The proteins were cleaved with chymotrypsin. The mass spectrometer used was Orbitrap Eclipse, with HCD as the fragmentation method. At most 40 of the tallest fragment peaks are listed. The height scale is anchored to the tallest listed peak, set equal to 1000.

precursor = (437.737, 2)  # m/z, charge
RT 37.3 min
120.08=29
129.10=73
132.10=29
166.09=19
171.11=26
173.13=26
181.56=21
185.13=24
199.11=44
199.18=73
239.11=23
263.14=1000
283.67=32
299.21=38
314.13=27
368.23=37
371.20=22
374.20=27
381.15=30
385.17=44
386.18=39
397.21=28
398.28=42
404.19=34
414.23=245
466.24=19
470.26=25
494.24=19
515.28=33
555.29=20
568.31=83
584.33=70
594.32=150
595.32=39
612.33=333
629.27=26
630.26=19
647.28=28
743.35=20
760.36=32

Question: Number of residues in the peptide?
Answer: Peptide length = 8 residues.

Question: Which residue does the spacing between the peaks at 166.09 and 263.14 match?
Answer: Subtraction gives 97.05, which matches the residue mass of proline (P) (97.05).

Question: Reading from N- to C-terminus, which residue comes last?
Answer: Phenylalanine (F)

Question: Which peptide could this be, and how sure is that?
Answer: KVADPTPF
Posterior probability: 0.99

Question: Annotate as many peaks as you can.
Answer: 120.08: Imm-F; 166.09: y(1); 171.11: internal-VA; 199.11: b(4)-NH3(2+); 263.14: y(2); 299.21: b(3); 314.13: internal-DPT; 385.17: internal-ADPT; 397.21: b(4)-NH3; 414.23: b(4); 594.32: b(6)-H2O